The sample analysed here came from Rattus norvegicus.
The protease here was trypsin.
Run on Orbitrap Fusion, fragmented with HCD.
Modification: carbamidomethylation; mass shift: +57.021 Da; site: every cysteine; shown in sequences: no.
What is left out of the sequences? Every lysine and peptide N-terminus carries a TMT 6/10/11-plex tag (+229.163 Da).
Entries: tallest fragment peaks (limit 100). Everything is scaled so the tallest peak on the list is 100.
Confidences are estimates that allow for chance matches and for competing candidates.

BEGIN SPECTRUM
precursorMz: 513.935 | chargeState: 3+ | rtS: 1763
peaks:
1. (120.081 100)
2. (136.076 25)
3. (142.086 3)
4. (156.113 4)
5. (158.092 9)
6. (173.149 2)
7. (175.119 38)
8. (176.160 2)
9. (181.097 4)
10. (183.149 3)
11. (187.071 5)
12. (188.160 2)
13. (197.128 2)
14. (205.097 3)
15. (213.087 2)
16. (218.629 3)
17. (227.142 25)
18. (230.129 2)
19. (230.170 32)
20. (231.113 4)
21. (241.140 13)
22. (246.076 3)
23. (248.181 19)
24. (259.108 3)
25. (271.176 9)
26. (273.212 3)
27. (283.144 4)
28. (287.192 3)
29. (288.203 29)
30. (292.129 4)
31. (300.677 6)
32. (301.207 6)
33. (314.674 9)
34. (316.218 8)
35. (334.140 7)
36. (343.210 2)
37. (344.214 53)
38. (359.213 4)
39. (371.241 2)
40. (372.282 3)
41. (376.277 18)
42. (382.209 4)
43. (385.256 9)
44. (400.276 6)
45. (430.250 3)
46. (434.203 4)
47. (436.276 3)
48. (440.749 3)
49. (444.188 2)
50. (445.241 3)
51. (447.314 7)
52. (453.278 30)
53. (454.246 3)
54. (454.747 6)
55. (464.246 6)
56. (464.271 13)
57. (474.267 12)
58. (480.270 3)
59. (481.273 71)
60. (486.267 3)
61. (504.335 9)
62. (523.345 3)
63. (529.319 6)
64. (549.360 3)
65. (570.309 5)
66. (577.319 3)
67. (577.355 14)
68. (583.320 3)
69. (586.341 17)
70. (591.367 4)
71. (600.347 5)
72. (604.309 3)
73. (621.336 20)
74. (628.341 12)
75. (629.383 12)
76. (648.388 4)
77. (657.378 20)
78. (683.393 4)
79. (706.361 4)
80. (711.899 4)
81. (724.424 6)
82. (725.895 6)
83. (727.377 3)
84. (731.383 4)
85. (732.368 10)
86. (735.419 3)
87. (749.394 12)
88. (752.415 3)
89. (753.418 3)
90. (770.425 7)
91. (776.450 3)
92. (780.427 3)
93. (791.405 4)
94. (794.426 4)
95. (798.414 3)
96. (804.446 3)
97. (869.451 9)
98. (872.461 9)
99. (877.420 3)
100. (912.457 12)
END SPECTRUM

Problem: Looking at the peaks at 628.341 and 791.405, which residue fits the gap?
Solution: The gap comes to 163.064. The residue that fits is tyrosine (Y), residue mass 163.063.

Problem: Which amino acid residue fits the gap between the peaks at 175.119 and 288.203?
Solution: Spacing 113.084 -> leucine or isoleucine (L/I), residue mass 113.084.

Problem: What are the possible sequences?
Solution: NHFYQFGEIR
How sure: firm

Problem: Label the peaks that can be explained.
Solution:
m/z 175.119: y1
m/z 288.203: y2
m/z 474.267: y4
m/z 621.336: y5
m/z 749.394: y6
m/z 912.457: y7
m/z 344.214: b1
m/z 481.273: b2
m/z 241.140: b2²⁺
m/z 628.341: b3
m/z 314.674: b3²⁺
m/z 791.405: b4
m/z 158.092: y1-NH3
m/z 271.176: y2-NH3
m/z 604.309: y5-NH3
m/z 731.383: y6-H2O
m/z 732.368: y6-NH3
m/z 464.246: b2-NH3
m/z 316.218: a1
m/z 453.278: a2
m/z 600.347: a3
m/z 187.071: GE internal
m/z 205.097: FG internal
m/z 292.129: YQ internal
m/z 334.140: FGE internal
m/z 120.081: imm F
m/z 136.076: imm Y
m/z 230.170: whole tag

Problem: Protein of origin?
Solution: Pre-mRNA-splicing factor RBM22 (Rbm22, Q4V7D7), residues 250 to 259.

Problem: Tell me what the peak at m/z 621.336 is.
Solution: Ion: y5. m/z: 621.336. Corresponds to the last 5 residues (FGEIR), charge 1+.